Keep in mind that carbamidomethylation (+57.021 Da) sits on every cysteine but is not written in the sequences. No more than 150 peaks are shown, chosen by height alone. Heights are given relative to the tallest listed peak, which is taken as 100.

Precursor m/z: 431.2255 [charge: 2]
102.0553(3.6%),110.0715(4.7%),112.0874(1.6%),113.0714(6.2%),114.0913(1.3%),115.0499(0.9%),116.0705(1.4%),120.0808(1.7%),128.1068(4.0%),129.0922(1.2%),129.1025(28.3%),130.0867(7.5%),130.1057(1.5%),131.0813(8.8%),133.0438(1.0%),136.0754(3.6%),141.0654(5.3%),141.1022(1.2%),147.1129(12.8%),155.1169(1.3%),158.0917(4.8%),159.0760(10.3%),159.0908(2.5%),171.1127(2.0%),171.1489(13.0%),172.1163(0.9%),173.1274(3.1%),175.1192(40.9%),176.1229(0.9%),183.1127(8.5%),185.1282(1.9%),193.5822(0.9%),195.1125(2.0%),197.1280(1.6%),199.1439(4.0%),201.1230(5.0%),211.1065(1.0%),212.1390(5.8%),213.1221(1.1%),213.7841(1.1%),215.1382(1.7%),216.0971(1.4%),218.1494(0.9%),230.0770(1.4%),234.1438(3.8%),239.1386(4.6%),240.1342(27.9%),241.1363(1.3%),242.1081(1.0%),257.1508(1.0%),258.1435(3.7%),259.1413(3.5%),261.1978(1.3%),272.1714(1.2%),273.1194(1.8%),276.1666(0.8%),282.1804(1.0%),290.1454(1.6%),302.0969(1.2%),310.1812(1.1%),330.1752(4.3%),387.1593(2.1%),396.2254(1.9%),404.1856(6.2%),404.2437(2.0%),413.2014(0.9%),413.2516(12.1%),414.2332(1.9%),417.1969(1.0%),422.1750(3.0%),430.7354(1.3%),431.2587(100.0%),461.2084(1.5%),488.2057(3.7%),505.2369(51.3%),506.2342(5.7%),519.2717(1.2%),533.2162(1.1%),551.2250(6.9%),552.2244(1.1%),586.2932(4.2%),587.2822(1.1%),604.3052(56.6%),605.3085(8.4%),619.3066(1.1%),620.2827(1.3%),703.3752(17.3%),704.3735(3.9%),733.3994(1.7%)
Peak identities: 175.1192 = y1, 290.1454 = y2, 404.1856 = y3, 505.2369 = y4, 604.3052 = y5, 703.3752 = y6, 159.0760 = b2, 258.1435 = b3, 158.0917 = y1-NH3, 273.1194 = y2-NH3, 387.1593 = y3-NH3, 488.2057 = y4-NH3, 586.2932 = y5-H2O, 587.2822 = y5-NH3, 141.0654 = b2-H2O, 240.1342 = b3-H2O, 131.0813 = a2, 171.1489 = int VV-CO, 173.1274 = int TV-CO, 183.1127 = int TV-H2O, 199.1439 = int VV, 201.1230 = int TV, 216.0971 = int TN, 230.0770 = int ND, 414.2332 = int VVTN, 112.0874 = immonium R-NH3, 176.1229 = y1 13C, 241.1363 = b3-H2O 13C, 605.3085 = y5 13C, 704.3735 = y6 13C
Best candidate: GTVVTNDR [confident, 99%]
PTMs: none; Elemental formula: C34H60N12O14; Calculated monoisotopic mass: 860.4352 Da; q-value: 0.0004; From protein: Plasma alpha-L-fucosidase (FUCA2, Q9BTY2); Species: Homo sapiens; Neutral mass: 860.436 Da; Order not shown by the fragments: G1-T2

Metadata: Taxonomy: Homo sapiens. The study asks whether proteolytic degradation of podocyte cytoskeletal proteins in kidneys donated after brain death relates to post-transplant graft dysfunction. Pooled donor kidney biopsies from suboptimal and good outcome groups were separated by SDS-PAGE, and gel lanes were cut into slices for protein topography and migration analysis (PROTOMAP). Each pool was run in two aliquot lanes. Sample conditions: run type: fraction series; material: kidney cortex biopsy, pooled; fraction: gel slice 13. Protease for the digest: trypsin. Instrument used: Q Exactive HF.